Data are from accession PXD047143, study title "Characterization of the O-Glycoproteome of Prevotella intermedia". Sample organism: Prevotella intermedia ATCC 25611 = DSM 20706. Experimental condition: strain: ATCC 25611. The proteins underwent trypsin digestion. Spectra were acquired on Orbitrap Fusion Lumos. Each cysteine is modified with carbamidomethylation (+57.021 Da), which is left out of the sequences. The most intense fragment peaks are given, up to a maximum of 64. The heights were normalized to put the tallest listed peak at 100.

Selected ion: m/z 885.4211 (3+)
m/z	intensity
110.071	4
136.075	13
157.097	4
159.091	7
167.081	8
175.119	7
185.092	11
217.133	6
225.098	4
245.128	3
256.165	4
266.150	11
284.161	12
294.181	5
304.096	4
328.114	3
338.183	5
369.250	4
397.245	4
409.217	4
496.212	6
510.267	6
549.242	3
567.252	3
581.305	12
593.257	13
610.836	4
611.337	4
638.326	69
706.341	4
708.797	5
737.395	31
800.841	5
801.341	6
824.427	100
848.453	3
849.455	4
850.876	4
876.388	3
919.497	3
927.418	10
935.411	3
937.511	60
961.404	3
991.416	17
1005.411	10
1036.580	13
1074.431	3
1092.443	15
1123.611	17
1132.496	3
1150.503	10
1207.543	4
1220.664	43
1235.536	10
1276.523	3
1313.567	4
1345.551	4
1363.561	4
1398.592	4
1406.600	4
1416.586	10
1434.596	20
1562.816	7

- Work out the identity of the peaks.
  175.119 y(1), 338.183 y(2), 409.217 y(3), 510.267 y(4), 581.305 y(5), 638.326 y(6), 737.395 y(7), 824.427 y(8), 937.511 y(9), 1036.580 y(10), 1123.611 y(11), 1220.664 y(12), 610.836 y(12)++, 1562.816 y(16), 304.096 b(3), 1005.411 b(9), 1092.443 b(10), 1276.523 b(12), 1363.561 b(13), 1434.596 b(14), 919.497 y(9)-H2O, 1074.431 b(10)-H2O, 1345.551 b(13)-H2O, 1416.586 b(14)-H2O, 708.797 b(14)-H2O++, 800.841 b(16)-H2O++, 1406.600 a(14), 157.097 int VG, 167.081 int SP-H2O, 185.092 int SP, 225.098 int HS, 266.150 int PSV-H2O, 284.161 int PSV, 397.245 int PSVI, 110.071 immonium H, 136.075 immonium Y, 611.337 y(12)++ isotope, 801.341 b(16)-H2O++ isotope

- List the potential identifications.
  MGDNSYSIHSPSSAPSVISVGATAYR
Chance of being right: 99%